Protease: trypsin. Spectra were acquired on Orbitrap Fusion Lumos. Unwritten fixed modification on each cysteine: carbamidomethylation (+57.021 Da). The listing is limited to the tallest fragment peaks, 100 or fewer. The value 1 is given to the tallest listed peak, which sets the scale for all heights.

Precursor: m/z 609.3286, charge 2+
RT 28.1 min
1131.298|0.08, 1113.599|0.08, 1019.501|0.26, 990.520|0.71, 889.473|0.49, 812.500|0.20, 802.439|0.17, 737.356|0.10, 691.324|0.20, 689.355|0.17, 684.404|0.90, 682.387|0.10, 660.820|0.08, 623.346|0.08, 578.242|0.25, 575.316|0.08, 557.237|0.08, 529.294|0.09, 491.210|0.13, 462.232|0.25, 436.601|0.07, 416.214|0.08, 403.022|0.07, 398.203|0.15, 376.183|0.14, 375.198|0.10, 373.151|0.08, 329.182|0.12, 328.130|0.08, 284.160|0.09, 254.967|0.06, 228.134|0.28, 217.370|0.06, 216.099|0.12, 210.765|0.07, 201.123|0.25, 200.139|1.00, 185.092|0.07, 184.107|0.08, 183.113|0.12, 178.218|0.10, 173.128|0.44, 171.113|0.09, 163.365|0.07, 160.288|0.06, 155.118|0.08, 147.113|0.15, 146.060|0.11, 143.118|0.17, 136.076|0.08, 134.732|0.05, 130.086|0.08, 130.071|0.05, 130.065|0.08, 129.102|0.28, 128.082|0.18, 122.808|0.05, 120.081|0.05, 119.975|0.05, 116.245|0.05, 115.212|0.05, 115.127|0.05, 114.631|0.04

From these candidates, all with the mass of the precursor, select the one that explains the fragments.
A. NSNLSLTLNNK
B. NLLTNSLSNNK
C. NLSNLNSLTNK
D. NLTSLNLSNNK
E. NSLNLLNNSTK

D, namely NLTSLNLSNNK. A count of matched b and y ions gives 2 for A, 6 for B, 3 for C, 12 for D and 1 for E.

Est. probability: 99%
Ion assignments: a2 at 200.139 | y9 at 990.520 | y8 at 889.473 | y1-H2O at 129.102 | b2 at 228.134 | y4 at 462.232 | y6 at 689.355 | y7 at 802.439 | b4-H2O at 398.203 | y1 at 147.113 | b3 at 329.182 | y3 at 375.198 | b5 at 529.294 | b4 at 416.214 | y1-NH3 at 130.086 | y5 at 575.316